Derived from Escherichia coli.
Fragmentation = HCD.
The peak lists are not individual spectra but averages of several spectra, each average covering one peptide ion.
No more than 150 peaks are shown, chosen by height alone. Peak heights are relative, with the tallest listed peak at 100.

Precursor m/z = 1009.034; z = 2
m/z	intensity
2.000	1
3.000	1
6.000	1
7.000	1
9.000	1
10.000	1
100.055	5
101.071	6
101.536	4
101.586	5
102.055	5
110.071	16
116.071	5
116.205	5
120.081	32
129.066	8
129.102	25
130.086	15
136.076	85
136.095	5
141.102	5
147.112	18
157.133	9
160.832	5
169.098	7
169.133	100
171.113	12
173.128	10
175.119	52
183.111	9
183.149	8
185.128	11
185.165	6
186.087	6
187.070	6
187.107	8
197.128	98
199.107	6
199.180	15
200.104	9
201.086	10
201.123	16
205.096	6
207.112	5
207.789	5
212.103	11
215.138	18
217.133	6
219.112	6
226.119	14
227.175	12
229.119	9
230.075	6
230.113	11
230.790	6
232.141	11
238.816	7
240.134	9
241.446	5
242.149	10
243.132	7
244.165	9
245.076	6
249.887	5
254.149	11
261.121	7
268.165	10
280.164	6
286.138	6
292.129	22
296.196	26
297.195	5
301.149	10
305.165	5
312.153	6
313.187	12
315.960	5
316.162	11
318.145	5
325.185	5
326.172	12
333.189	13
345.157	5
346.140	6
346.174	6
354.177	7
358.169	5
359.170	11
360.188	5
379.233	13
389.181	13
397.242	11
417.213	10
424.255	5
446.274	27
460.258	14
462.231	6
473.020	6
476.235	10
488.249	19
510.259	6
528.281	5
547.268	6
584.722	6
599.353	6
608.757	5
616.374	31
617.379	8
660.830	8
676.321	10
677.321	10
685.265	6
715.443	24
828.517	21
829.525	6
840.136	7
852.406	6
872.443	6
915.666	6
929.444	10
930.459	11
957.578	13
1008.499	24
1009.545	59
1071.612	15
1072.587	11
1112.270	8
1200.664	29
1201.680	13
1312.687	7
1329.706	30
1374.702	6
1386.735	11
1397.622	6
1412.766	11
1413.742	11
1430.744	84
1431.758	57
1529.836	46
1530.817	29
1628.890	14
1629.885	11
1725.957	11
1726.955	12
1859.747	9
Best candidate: AGYPVVTEENELVGIITGR, probability 99%
Modifications: none; Chemical formula: C89H145N23O30; Calculated mass: 2016.0528 Da; Explained intensity: 44%; Bonds covered: 16 of 18; Protein match: Inosine-5'-monophosphate dehydrogenase (guaB, P0ADG7); Order taken from the database: A1-G2, G14-I15
Fragment ions: 136.076 -> immonium Y | 1430.744 -> y13 | 1431.758 -> y13 isotope | 175.119 -> y1 | 1529.836 -> y14 | 616.374 -> y6 | 1329.706 -> y12 | 1530.817 -> y14 isotope | 1200.664 -> y11 | 446.274 -> y4 | 296.196 -> internal PVV | 715.443 -> y7 | 292.129 -> b3 | 828.517 -> y8 | 488.249 -> b5 | 1071.612 -> y10 | 460.258 -> a5 | 1628.890 -> y15 | 333.189 -> y3 | 1201.680 -> y11 isotope | 957.578 -> y9 | 389.181 -> b4 | 1726.955 -> y16 isotope | 1725.957 -> y16 | 232.141 -> y2 | 397.242 -> internal PVVT | 1413.742 -> y13-17 | 316.162 -> y3-17 | 1629.885 -> y15 isotope | 1412.766 -> y13-18 | 417.213 -> internal GYPV | 129.066 -> b2 | 617.379 -> y6 isotope | 1312.687 -> y12-17 | 101.071 -> a2 | 599.353 -> y6-17 | 829.525 -> y8 isotope | 318.145 -> internal GYP | 360.188 -> internal YPV | 297.195 -> internal PVV isotope | 102.055 -> immonium E